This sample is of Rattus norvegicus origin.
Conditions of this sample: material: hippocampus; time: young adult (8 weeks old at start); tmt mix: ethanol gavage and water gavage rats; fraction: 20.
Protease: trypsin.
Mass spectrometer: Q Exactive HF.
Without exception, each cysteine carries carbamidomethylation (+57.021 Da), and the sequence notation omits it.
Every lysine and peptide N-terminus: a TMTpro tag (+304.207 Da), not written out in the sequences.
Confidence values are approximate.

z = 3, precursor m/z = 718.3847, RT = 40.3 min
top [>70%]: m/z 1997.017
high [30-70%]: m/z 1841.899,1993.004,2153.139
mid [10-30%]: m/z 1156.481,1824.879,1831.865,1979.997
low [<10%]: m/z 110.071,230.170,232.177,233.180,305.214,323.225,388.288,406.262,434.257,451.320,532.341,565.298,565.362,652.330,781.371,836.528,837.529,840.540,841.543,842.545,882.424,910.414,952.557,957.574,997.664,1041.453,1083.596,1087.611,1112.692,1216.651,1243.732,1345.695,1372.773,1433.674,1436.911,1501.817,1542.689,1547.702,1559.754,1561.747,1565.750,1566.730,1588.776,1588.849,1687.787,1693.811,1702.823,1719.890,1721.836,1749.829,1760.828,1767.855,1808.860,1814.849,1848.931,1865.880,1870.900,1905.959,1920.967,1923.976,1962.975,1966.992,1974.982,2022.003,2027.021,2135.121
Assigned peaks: 451.320 [y1 +K], 565.362 [y2 +N], 997.664 [y3 +K], 1112.692 [y4 +D], 1243.732 [y5 +M], 1372.773 [y6 +E], 1501.817 [y7 +E], 1588.849 [y8 +S], 1719.890 [y9 +M], 434.257 [b1 +E], 565.298 [b2 +M], 652.330 [b3 +S], 781.371 [b4 +E], 910.414 [b5 +E], 1041.453 [b6 +M], 1156.481 [b7 +D], 1588.776 [b8 +K], 1702.823 [b9 +N], 406.262 [a1], 882.424 [a5], 2153.139 [p], 305.214 [intact tag]
Top candidate: EMSEEMDKNK [confident]
Modified residues: only the fixed ones
Formula: C72[13C]21H156N16[15N]6O30S2
Monoisotopic mass: 2152.1326 Da
Intensity explained: 31%
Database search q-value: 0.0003